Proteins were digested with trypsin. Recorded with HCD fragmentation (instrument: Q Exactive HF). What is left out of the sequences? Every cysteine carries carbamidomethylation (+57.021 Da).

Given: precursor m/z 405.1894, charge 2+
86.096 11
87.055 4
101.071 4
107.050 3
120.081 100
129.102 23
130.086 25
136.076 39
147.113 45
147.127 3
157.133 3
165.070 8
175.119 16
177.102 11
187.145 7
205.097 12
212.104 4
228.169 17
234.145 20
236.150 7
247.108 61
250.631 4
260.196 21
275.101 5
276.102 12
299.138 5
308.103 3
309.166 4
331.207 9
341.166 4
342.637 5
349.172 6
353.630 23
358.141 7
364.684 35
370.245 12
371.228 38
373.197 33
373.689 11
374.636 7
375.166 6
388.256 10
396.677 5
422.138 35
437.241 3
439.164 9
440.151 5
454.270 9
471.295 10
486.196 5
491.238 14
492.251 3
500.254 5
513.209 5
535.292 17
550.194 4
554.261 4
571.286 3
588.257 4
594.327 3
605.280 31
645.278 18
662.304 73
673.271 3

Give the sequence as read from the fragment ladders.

The precursor at m/z 405.1894, charge 2+, has a neutral mass of 808.364 Da.

We read the y series from the C-terminus, starting from water plus a proton (19.018):
y1 175.119: +156.101 = R
y ion 331.207: +156.088 = a gap, perhaps R, or G + V
y ion 491.238: +160.031 = C(+57.02)
y ion 605.280: +114.042 = N
y ion 662.304: +57.024 = G
The gap from the last y ion to the whole peptide (MH+) is 147.07, which corresponds to F

Reading, N- to C-terminus: FGNC{156.088}R (unresolved stretches are given as masses).

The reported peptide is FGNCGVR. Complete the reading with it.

156.088 Da is GV, whose residues add up to 156.090.
Peptide mass: 808.365 Da (calculated).

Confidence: high
Peak identities:
87.06 → imm N
120.08 → imm F
175.12 → y1
177.10 → a2
205.10 → b2
331.21 → y3
396.68 → precursor-NH3^2
491.24 → y4
588.26 → y5-NH3
605.28 → y5
645.28 → y6-NH3
662.30 → y6